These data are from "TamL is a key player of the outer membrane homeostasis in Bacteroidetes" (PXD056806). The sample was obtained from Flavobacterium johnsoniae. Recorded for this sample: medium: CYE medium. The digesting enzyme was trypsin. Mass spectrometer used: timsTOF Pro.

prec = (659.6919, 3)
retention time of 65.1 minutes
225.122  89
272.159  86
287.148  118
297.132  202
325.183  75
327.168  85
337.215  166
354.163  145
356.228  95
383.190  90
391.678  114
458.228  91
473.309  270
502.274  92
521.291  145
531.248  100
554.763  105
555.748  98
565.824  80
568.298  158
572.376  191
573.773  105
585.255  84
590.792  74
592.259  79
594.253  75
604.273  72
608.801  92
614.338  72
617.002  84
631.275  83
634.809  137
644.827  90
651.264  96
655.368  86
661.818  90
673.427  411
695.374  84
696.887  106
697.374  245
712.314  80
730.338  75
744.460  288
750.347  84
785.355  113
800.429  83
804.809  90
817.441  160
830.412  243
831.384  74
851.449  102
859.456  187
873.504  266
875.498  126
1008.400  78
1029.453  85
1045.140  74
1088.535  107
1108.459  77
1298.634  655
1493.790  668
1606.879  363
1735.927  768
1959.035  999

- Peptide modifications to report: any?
  No.

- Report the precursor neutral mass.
  The value is 1976.054 Da, the product of (m/z − 1.00728) and 3.

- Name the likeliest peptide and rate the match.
  QIELTFDKEEATVVQVK (very high)

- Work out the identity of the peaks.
  473.31: y4+; 572.38: y5+; 673.43: y6+; 337.22: y6++; 744.46: y7+; 873.50: y8+; 565.82: y10++; 1493.79: y13+; 1606.88: y14+; 1735.93: y15+; 617.00: y16+++; 356.23: y3-H2O+; 614.34: y11-H2O++; 859.46: y15-H2O++; 225.12: b2-NH3+; 354.16: b3-NH3+; 568.30: b5-NH3+; 608.80: b10-NH3++; 272.16: int. ATV; 458.23: int. KEEA